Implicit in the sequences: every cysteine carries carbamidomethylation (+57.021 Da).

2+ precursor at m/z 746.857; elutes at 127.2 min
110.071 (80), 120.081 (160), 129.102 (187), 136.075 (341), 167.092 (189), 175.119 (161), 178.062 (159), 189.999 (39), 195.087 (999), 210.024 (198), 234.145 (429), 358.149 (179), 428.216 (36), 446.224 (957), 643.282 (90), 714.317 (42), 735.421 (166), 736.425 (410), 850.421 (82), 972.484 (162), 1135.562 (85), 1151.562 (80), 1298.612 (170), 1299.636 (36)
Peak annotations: [(234.15, "y2"), (446.22, "y4"), (850.42, "y8"), (1135.56, "y11"), (1298.61, "y12"), (195.09, "b2"), (358.15, "b3"), (643.28, "b6"), (714.32, "b7"), (129.10, "y1-18"), (428.22, "y4-18"), (167.09, "a2"), (110.07, "imm H"), (120.08, "imm F"), (136.08, "imm Y")]
Proposed sequence: GHYDGLAFSVPDSK (90%)
Monoisotopic mass: 1491.6994 Da
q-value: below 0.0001
Protein match: N-acetyl-gamma-glutamyl-phosphate reductase 1 (argC1, Q88QQ6)
Protein positions: 51-64
Protein's organism: Pseudomonas putida
Residues whose order the peaks leave open: G1-H2, D4-L6, F8-V10, P11-D12, S13-K14

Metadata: Sample species: Pseudomonas putida KT2440. Recorded for this sample: strain: PaW85 (KT2440 isogenic); material: whole cells; genotype: truA deletion; medium: M9 glucose + casamino acids; time: mid-log phase. Protease: trypsin. The mass spectrometer used for acquisition was LTQ Orbitrap XL.